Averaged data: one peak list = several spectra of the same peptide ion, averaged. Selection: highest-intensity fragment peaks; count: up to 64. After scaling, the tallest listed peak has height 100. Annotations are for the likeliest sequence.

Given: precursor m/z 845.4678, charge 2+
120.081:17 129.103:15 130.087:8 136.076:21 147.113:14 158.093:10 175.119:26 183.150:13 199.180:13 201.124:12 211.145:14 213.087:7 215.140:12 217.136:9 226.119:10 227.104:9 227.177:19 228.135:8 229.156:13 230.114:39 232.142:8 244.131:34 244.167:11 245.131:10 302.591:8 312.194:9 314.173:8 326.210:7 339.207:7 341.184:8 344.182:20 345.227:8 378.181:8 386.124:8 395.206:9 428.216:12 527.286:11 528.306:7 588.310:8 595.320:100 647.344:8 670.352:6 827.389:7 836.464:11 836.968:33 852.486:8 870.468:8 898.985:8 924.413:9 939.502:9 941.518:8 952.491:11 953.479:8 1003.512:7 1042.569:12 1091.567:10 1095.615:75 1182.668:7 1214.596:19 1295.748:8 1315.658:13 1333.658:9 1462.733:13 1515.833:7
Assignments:
y1	175.119
y2	232.142
y3	395.206
y5	595.320
y8	952.491
b2	227.177
b9	1095.615
b10	1182.668
b11	1295.748
b13	1515.833
y1-NH3	158.093
y3-NH3	378.181
y9-NH3	1091.567
y11-NH3	1333.658
a2	199.180
precursor-H2O++	836.464
precursor-NH3++	836.968
SL internal	201.124
LN internal	228.135
Imm-Y	136.076
y8 isotope	953.479
Candidate peptides: {"LLLNQRELDSLYGR": 0.99}
Modified residues: none
Formula: C74H124N22O23
Share of listed intensity explained: 46%
Cleavages seen: 7 of 13
Protein's organism: Escherichia coli

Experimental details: Sample organism: Escherichia coli. Fragmentation type: HCD.